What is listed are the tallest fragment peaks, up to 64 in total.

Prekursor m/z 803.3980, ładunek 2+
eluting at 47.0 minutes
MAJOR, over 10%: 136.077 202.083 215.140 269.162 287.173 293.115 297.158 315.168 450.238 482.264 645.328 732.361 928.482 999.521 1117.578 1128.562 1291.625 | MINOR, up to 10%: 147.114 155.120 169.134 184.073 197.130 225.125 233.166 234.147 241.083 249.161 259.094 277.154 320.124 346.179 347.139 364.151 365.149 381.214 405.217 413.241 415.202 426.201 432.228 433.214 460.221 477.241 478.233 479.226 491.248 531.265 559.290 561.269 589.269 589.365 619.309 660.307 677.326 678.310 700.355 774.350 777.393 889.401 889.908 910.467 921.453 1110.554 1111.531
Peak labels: y1 = 147.114, y2 = 234.147, y3 = 381.214, y4 = 482.264, y5 = 645.328, y6 = 732.361, y8 = 928.482, y9 = 999.521, y10 = 1128.562, y11 = 1291.625, b3 = 202.083, b4 = 315.168, b5 = 478.233, b7 = 678.310, y8-H2O = 910.467, y10-H2O = 1110.554, y10-NH3 = 1111.531, b3-H2O = 184.073, b4-H2O = 297.158, b5-H2O = 460.221, b6-H2O = 589.269, b7-H2O = 660.307, a4 = 287.173, a5 = 450.238, int PV-CO = 169.134, int PV = 197.130, int LY-CO = 249.161, int LY = 277.154, int YE = 293.115, int YEA = 364.151, int LYEA = 477.241, Imm-Y = 136.077
Candidate: GGSLYEAPVSYTFSK
Match confidence: near certain, 99%
Modified residues: none | Formula: C74H108N16O24 | Monoisotopic mass: 1604.7722 Da | Mass error: +5.7 ppm | Explained intensity: 75% | Bond coverage: 11 of 14 | Protein match: Cingulin-like protein 1 (CGNL1, Q0VF96) | Taxon: Homo sapiens | Precursor neutral mass: 1604.781 Da

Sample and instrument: Species: Homo sapiens. How were the ions fragmented? By HCD.